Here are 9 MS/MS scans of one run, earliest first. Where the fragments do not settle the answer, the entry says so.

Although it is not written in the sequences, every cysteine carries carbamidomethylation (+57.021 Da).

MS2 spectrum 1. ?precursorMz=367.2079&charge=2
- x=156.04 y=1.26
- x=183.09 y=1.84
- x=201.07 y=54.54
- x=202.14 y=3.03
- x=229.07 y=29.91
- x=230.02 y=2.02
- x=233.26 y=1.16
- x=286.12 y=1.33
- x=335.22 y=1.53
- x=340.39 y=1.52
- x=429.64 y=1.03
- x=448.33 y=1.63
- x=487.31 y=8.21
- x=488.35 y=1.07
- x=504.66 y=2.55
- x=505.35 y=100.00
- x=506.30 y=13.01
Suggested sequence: DIGTKSL - 70%; alternatively EVGTKSL - 20%
Precursor neutral mass: 732.401 Da
Explained peaks for the first candidate: 505.35 -> y5, 229.07 -> b2, 201.07 -> a2, 487.31 -> y5-H2O or a5, 506.30 -> y5 isotope

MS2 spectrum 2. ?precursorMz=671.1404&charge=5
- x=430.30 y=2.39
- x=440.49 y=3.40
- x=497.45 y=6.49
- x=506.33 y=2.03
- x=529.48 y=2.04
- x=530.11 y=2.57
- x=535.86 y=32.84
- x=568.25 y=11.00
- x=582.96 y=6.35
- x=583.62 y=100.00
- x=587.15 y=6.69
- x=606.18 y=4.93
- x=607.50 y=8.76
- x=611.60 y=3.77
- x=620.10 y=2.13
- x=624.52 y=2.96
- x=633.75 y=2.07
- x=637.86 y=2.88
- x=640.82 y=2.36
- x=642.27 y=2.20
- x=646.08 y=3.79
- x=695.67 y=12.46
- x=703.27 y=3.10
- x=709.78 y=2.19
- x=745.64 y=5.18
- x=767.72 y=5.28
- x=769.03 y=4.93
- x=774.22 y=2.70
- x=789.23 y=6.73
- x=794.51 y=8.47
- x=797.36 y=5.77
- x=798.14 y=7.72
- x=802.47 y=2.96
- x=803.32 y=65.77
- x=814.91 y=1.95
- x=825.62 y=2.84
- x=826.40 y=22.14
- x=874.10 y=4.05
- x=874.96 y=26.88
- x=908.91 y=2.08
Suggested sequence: DAGYRRAEKKDDGAAPGGFAPSFRGGFGRPVAA - 90%
Mass error: -0.0 ppm; Intensity explained: 52%; Protein's organism: Schizosaccharomyces pombe; Precursor neutral mass: 3350.666 Da
Explained peaks: 695.67 -> y14++, 826.40 -> y17++, 583.62 -> y18+++, 803.32 -> b15++, 568.25 -> b16+++ or y11++

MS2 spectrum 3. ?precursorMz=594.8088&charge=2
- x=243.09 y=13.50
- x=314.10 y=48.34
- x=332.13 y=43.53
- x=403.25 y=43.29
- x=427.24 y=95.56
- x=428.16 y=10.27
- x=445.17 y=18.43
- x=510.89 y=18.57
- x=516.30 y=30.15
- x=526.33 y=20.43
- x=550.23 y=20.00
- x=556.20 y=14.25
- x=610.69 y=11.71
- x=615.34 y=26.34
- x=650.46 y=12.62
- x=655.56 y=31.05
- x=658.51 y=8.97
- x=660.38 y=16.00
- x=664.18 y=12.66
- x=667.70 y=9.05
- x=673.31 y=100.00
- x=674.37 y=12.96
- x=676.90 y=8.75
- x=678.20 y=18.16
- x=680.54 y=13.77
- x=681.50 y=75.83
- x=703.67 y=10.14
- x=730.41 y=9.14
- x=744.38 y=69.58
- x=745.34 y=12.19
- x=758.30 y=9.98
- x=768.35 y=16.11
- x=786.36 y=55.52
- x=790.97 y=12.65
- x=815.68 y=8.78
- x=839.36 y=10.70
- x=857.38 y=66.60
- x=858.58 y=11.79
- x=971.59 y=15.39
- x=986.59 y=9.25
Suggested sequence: DSEIEVLAGGKA - 99%
Mass error: -0.3 ppm; Intensity explained: 68%; Protein's organism: Schizosaccharomyces pombe; Precursor neutral mass: 1187.603 Da
Explained peaks: 403.25 -> y5, 516.30 -> y6, 615.34 -> y7, 744.38 -> y8, 986.59 -> y10, 445.17 -> b4, 673.31 -> b6, 786.36 -> b7, 971.59 -> b10, 550.23 -> b11++, 427.24 -> b4-H2O, 556.20 -> b5-H2O, 768.35 -> b7-H2O, 839.36 -> b8-H2O, 314.10 -> b3-H2O or y4-H2O, 332.13 -> y4 or b3, 857.38 -> b8 or y9, 428.16 -> b4-H2O isotope, 674.37 -> b6 isotope, 745.34 -> y8 isotope

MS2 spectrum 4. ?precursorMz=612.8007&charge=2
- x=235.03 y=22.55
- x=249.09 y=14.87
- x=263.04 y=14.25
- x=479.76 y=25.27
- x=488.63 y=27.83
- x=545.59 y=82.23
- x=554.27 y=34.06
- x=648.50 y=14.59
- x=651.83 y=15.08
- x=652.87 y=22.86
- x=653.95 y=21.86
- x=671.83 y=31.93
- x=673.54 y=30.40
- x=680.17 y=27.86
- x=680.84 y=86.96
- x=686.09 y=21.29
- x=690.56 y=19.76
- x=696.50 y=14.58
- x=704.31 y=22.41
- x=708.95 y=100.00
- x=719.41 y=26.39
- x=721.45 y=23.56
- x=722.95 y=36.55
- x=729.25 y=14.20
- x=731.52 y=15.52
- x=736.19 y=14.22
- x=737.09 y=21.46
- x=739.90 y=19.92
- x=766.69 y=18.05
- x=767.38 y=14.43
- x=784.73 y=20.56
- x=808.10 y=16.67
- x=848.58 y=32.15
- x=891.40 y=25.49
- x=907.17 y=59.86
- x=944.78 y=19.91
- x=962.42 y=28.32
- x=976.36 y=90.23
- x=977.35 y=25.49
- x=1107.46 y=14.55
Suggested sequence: DFAGKINTEMV - 90%
Mass error: +1.0 ppm; Intensity explained: 26%; Protein's organism: Schizosaccharomyces pombe; Precursor neutral mass: 1223.587 Da
Explained peaks: 249.09 -> y2, 891.40 -> y8, 962.42 -> y9, 263.04 -> b2, 976.36 -> b9, 488.63 -> b9++, 1107.46 -> b10, 554.27 -> b10++, 729.25 -> b7-NH3, 235.03 -> a2, 977.35 -> b9 isotope

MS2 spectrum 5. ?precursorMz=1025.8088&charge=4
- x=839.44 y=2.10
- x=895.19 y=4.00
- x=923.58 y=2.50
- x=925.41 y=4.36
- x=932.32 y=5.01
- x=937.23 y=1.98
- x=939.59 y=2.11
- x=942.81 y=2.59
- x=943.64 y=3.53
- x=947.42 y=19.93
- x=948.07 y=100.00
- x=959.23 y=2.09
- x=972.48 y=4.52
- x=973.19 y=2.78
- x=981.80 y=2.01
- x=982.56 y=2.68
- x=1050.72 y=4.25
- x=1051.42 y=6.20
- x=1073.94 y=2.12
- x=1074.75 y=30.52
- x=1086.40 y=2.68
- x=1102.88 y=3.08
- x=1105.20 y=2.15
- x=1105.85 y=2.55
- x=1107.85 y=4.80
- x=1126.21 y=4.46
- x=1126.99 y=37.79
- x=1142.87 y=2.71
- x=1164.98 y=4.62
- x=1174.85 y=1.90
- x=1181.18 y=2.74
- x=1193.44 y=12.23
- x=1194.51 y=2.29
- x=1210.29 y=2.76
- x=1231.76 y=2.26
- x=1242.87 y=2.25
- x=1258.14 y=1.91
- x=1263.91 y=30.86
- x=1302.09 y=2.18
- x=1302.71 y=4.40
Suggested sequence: DVVPLSLGVAM(ox)EGNVFGVVCPRNTPIPTIKKRTFTTVA - 90%
Mass error: +2.4 ppm; Intensity explained: 4%; Protein's organism: Schizosaccharomyces pombe; Precursor neutral mass: 4099.206 Da
Explained peaks: 1193.44 -> y33+++

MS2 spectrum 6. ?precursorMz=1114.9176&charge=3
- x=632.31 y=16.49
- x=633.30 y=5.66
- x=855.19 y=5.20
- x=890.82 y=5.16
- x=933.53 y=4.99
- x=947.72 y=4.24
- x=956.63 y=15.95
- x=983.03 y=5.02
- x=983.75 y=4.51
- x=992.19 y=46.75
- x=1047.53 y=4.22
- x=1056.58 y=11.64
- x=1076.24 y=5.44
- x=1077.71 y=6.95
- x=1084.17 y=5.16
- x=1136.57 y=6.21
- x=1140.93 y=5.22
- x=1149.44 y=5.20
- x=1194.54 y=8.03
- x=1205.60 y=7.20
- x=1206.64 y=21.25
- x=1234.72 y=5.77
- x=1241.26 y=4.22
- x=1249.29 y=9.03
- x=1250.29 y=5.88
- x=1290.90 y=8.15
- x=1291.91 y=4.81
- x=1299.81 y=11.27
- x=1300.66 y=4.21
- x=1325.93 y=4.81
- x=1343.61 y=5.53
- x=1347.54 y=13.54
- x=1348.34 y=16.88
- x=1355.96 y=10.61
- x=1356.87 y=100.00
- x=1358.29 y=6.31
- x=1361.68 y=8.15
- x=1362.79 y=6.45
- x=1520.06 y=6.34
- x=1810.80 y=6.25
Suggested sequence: DELRQKGLQKNGEVLAMAPAFISTLPTGAETG - 90%
Mass error: +0.6 ppm; Intensity explained: 31%; Protein's organism: Schizosaccharomyces pombe; Precursor neutral mass: 3341.731 Da
Explained peaks: 632.31 -> y7, 933.53 -> y10, 1361.68 -> y14, 855.19 -> b15++, 890.82 -> b16++, 1149.44 -> b21++, 1205.60 -> b22++, 1249.29 -> b23++, 1299.81 -> b24++, 1355.96 -> b25++, 1056.58 -> b30+++, 1343.61 -> y14-H2O, 1290.90 -> b24-H2O++, 1347.54 -> b25-H2O++, 633.30 -> y7 isotope, 1362.79 -> y14 isotope

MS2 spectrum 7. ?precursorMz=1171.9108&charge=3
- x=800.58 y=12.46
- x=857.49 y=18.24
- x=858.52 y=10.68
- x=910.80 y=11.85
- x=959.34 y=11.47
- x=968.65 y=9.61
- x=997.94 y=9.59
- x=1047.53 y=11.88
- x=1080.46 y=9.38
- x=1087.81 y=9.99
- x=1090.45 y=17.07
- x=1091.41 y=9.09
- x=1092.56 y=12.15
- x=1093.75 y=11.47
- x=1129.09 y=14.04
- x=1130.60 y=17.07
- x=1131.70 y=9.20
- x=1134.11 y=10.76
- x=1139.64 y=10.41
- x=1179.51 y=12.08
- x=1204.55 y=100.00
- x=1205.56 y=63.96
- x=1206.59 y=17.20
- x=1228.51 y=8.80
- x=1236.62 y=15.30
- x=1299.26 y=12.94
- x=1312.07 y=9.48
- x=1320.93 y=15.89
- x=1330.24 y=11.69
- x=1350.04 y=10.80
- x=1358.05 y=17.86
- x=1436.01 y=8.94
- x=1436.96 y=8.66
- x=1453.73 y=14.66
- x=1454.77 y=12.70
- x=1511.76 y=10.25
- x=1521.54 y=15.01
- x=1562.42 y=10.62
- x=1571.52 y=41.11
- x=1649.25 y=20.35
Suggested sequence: DKQVENTSTSNPPVSVEGSENLASSVGGPTAVGVSL - 60%; alternatively another sequence or form - 40%
Precursor neutral mass: 3512.711 Da
Explained peaks: 800.58 -> y9, 857.49 -> y10, 1130.60 -> y13, 1090.45 -> b10, 1204.55 -> b11, 1511.76 -> b31-H2O++, 858.52 -> y10 isotope, 1091.41 -> b10 isotope, 1131.70 -> y13 isotope, 1205.56 -> b11 isotope

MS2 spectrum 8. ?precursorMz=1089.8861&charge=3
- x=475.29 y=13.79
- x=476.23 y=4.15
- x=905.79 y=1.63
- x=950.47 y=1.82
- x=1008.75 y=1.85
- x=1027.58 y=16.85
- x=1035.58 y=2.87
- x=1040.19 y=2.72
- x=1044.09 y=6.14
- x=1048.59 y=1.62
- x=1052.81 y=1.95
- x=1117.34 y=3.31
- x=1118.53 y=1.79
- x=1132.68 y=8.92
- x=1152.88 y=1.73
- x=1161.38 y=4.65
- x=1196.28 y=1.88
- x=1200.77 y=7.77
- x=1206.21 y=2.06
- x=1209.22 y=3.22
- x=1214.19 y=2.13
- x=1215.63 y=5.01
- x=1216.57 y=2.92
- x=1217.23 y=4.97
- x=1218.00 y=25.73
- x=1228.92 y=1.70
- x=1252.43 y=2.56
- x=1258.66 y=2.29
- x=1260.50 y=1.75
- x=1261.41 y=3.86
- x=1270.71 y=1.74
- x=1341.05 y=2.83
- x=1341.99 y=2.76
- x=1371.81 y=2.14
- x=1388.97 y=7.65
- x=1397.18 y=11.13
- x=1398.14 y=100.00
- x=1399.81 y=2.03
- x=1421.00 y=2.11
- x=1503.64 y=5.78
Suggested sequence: DSILVEKYSFPSALQSMRPLGLSCIPIDM - 90%
Mass error: -0.8 ppm; Intensity explained: 19%; Protein's organism: Schizosaccharomyces pombe; Precursor neutral mass: 3266.636 Da
Explained peaks: 475.29 -> y4, 1215.63 -> y11, 1371.81 -> y12, 1117.34 -> y20++, 1035.58 -> b9, 1217.23 -> b22++, 1341.05 -> b24++, 1397.18 -> b25++, 476.23 -> y4 isotope, 1216.57 -> y11 isotope

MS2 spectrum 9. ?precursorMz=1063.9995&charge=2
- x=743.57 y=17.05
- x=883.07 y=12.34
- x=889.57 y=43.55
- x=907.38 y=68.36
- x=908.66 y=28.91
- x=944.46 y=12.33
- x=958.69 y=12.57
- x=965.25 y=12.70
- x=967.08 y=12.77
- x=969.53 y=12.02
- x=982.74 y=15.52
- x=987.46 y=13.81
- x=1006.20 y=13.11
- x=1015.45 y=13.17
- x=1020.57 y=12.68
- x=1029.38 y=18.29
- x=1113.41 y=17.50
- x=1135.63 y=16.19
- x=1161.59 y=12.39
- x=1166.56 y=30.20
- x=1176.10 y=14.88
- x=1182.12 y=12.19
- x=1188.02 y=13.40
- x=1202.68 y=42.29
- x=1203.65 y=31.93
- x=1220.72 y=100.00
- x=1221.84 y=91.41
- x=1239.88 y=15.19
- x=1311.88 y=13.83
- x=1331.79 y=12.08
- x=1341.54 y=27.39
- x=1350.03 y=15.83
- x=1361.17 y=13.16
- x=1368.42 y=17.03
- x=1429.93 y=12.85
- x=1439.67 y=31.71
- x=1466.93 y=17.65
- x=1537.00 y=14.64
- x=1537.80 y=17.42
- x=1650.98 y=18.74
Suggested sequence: DSMSGLTSQPSFGAVLASVDGT - 60%; alternatively another sequence or form - 40%
Precursor neutral mass: 2125.984 Da
Explained peaks: 889.57 -> y10, 1220.72 -> y13, 1537.00 -> y16, 907.38 -> b9, 743.57 -> y8-H2O, 1331.79 -> y14-NH3, 987.46 -> b10-NH3, 1221.84 -> y13 isotope

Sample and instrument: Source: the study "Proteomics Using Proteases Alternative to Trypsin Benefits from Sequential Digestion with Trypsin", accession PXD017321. Sample origin: Schizosaccharomyces pombe OY26. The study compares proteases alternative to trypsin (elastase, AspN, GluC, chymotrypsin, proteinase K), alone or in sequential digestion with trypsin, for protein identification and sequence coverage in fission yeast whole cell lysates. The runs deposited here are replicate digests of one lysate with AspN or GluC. Sample conditions: strain: oy26; material: whole cell lysate; extract: in-gel digest with AspN. The sample was digested using Asp-N. Instrument: LTQ Orbitrap Elite, CID. Low-resolution MS/MS; allow 0.5 m/z on fragment masses.